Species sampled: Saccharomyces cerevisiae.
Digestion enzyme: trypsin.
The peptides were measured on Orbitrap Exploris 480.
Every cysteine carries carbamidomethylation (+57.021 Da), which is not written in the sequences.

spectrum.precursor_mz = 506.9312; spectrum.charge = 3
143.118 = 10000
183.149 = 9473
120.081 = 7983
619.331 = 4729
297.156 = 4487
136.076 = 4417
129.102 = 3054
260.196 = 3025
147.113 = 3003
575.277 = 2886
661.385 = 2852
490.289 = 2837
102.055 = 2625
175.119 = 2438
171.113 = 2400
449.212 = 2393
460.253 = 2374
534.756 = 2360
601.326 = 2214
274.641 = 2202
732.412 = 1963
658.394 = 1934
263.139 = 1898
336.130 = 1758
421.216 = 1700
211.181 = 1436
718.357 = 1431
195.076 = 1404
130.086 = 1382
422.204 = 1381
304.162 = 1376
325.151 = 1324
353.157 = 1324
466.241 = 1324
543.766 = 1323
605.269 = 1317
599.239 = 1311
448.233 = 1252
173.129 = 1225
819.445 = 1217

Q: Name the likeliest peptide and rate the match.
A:
1. QSHLFSSLETELK	very high, 99%

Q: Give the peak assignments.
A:
Imm-E 102.06
Imm-F 120.08
y1-H2O+ 129.10
y1-NH3+ 130.09
y1+ 147.11
y2+ 260.20
b3-NH3+ 336.13
b3+ 353.16
b4-H2O+ 448.23
b4-NH3+ 449.21
b4+ 466.24
y4+ 490.29
y5-H2O+ 601.33
y5+ 619.33
y6+ 732.41
y7+ 819.45

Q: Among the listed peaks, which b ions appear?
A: b3 and b4.